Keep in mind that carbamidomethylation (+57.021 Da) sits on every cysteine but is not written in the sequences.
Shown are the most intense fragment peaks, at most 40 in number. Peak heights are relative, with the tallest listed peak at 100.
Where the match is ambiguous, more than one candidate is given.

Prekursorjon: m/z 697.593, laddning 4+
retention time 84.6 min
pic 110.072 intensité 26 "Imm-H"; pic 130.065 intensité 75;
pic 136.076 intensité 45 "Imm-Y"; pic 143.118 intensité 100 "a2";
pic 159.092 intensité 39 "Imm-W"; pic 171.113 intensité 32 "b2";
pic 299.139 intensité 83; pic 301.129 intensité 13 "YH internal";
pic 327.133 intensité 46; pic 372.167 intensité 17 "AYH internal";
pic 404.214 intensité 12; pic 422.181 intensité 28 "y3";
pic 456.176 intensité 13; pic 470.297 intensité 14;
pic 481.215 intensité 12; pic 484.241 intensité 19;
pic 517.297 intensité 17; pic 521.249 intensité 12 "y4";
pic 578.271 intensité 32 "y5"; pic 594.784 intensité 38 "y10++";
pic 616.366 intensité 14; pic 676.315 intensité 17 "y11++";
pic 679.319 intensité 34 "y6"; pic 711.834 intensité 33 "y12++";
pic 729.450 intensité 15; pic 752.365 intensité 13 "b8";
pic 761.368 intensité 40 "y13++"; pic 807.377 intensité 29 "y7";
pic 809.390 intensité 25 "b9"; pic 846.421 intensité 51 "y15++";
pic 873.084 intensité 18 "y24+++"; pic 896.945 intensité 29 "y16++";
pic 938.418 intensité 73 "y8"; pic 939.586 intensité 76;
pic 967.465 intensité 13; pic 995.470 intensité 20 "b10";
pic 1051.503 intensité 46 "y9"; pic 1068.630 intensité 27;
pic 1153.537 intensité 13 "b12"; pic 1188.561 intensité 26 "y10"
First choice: GLGASHQTGWTGLVAYHIMQTGVSCR
Est. probability: 99%
Elemental formula: C120H187N37O36S2 | Theoretical neutral mass: 2786.3381 Da | Explained intensity: 66% | Bond coverage: 17 of 25 | Stretches of unproven order: G1-L2, G3-T8, S24-R26
Probably co-isolated: YYEPILVIGAEK/2 at m/z 697.88, with b2 327.133, y4 404.214, b3 456.176, y5 517.297, y6 616.366, y7 729.450, y9 939.586, y10 1068.630

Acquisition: In terms of species, the sample is from Phaffia rhodozyma. Experimental condition: strain: CBS 6938; genotype: wild type; material: cells; time: 12 h culture; extract: K-ε-GG ubiquitin remnant peptide enrichment. Proteins were digested with trypsin. Acquisition: HCD on Q Exactive HF-X.